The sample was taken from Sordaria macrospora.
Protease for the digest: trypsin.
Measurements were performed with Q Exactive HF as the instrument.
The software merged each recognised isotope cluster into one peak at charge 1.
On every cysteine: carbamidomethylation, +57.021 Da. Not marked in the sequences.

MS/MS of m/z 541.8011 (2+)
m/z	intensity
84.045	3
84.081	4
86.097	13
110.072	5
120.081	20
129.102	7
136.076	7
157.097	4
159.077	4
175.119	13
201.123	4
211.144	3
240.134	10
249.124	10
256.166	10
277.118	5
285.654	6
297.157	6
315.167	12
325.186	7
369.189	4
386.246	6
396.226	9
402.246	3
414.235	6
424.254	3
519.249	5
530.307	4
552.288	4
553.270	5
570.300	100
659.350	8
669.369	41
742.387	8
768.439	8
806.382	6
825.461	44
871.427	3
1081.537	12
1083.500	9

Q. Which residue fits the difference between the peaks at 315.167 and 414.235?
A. The gap comes to 99.068. The residue that fits is valine (V), residue mass 99.068.

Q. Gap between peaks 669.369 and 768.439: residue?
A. Difference 99.070, in line with valine (V) (residue mass 99.068).

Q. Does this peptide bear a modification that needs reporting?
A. No, there is none to report.

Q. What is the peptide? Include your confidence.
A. ASVGVVPSPNR
Estimated confidence: near certain, 99%

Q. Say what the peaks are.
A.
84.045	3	n/a
84.081	4	n/a
86.097	13	n/a
110.072	5	n/a
120.081	20	n/a
129.102	7	int VG-CO
136.076	7	n/a
157.097	4	int VG
159.077	4	b2
175.119	13	y1
201.123	4	n/a
211.144	3	n/a
240.134	10	b3-H2O
249.124	10	n/a
256.166	10	int VGV
277.118	5	n/a
285.654	6	y5++
297.157	6	b4-H2O
315.167	12	b4
325.186	7	n/a
369.189	4	y3-NH3
386.246	6	n/a
396.226	9	b5-H2O
402.246	3	n/a
414.235	6	b5
424.254	3	n/a
519.249	5	n/a
530.307	4	n/a
552.288	4	y5-H2O
553.270	5	y5-NH3
570.300	100	y5
659.350	8	n/a
669.369	41	y6
742.387	8	n/a
768.439	8	y7
806.382	6	n/a
825.461	44	y8
871.427	3	n/a
1081.537	12	n/a
1083.500	9	n/a

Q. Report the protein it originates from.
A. Nucleoporin POM152 (SMACR_03501, A0A8S8ZKJ1), residues 307 to 317.

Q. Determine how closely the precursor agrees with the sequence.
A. Referenced to the computed m/z of 541.8013, the error is -0.3 ppm.

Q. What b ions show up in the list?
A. b2, b4 and b5.